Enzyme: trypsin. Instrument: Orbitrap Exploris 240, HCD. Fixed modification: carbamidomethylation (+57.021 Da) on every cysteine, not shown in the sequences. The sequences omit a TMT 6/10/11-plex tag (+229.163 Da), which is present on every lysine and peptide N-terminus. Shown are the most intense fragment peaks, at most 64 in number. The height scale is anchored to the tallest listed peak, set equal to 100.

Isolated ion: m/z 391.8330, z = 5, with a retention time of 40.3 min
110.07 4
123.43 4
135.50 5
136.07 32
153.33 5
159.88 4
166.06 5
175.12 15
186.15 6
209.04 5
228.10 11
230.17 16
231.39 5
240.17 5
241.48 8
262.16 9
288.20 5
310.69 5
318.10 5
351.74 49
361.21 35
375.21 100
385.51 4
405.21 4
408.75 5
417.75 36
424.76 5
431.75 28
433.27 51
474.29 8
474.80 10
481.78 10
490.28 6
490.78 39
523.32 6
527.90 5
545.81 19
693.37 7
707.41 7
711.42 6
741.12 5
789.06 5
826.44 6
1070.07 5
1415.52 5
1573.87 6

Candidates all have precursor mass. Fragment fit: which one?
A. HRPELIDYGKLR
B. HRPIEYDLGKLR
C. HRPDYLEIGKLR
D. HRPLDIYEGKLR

A
Matches (b and y ions) = 11 for A, 7 for B, 6 for C and 7 for D.

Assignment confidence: almost certain, 99%
Peak labels:
m/z 175.12: y1
m/z 288.20: y2
m/z 351.74: y4++
m/z 433.27: y5++
m/z 490.78: y6++
m/z 523.32: b2
m/z 262.16: b2++
m/z 310.69: b3++
m/z 375.21: b4++
m/z 431.75: b5++
m/z 545.81: b7++
m/z 424.76: y5-NH3++
m/z 481.78: y6-H2O++
m/z 693.37: internal-DYGK
m/z 110.07: H immonium
m/z 136.07: Y immonium
m/z 230.17: whole tag